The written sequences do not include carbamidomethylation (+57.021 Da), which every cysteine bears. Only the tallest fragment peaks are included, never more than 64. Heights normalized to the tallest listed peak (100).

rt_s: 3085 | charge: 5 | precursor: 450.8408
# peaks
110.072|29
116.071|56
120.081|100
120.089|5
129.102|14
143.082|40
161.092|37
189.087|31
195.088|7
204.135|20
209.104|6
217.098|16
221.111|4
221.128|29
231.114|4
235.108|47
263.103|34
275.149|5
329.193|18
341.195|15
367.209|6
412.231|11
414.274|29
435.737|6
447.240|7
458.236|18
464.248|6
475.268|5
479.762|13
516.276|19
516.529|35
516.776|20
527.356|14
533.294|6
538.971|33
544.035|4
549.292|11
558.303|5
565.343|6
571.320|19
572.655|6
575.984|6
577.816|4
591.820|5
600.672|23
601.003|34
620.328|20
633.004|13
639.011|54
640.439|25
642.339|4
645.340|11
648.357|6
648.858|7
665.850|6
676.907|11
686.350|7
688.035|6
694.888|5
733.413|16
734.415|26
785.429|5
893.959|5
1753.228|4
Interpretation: STFDALRKAFWGHLAHAHGK, high
Chemical formula: C104H152N32O25
Calculated mass: 2249.1606 Da
Matched intensity: 41%
Source protein: Carbohydrate sulfotransferase 15 (CHST15, Q7LFX5)
Protein positions: 227-246
Annotation:
110.072: H immonium
120.081: F immonium
129.102: y1-18
161.092: a2
189.087: b2
204.135: y2
275.149: y5^2
341.195: y3
367.209: y7^2
412.231: y4
435.737: y8^2
447.240: precursor-18^5
464.248: y9^2
549.292: y5
600.672: y16^3
601.003: y16^3 M+1
620.328: y6
639.011: y17^3
688.035: y18^3
733.413: y7

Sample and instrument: This one is from Homo sapiens. Protease: trypsin. Which fragmentation method? HCD.